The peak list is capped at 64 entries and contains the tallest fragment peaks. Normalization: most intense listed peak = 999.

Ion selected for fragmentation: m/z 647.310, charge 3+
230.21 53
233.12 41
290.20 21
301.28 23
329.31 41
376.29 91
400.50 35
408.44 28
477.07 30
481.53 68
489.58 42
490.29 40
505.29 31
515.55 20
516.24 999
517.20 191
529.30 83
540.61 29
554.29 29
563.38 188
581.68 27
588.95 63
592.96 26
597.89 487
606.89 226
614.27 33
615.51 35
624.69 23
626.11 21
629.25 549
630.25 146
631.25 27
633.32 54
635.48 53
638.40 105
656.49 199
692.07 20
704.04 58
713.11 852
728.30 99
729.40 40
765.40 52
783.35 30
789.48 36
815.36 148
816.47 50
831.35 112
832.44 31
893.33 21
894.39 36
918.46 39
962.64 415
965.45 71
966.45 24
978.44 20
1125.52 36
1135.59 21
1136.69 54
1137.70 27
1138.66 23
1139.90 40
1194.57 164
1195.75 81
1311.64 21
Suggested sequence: [+229.1629]-LEEDDMYSVLPEDR
Certainty: confident
Not ruled out: none
Chemical formula: C80[13C]4H131N18[15N]O31S; Theoretical neutral mass: 1938.9084 Da; Explained intensity: 69%; Bond coverage: 7 of 13; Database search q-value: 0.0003; Source protein: ATP-binding cassette sub-family C member 4 (ABCC4, O15439); Residues: 39-52; Species: Homo sapiens; Stretches of unproven order: L1-D5, P11-E12, D13-R14
Assignments: y2 at 290.20; y4 at 516.24; y5 at 629.25; y6 at 728.30; y7 at 815.36; y8 at 978.44; b5 at 831.35; b7 at 1125.52; b7^2 at 563.38; b8^2 at 606.89; b9 at 1311.64; b9^2 at 656.49; b10^2 at 713.11; b7-18^2 at 554.29; b8-18 at 1194.57; b8-18^2 at 597.89; y4 13C at 517.20; y5 13C at 630.25; y6 13C at 729.40; y7 13C at 816.47; b5 13C at 832.44; b8-18 13C at 1195.75

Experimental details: Organism of origin: Homo sapiens. Experimental condition: material: cells (streptavidin-enriched proximity-labeled proteins); genotype: doxycycline-inducible AT1R-APEX overexpression; extract: biotin-streptavidin enrichment; method: TMT multiplexed labeling, Orbitrap. The enzyme used for digestion was trypsin. Fragmentation mode: CID. The fragment scans are low resolution (about ±0.5 m/z).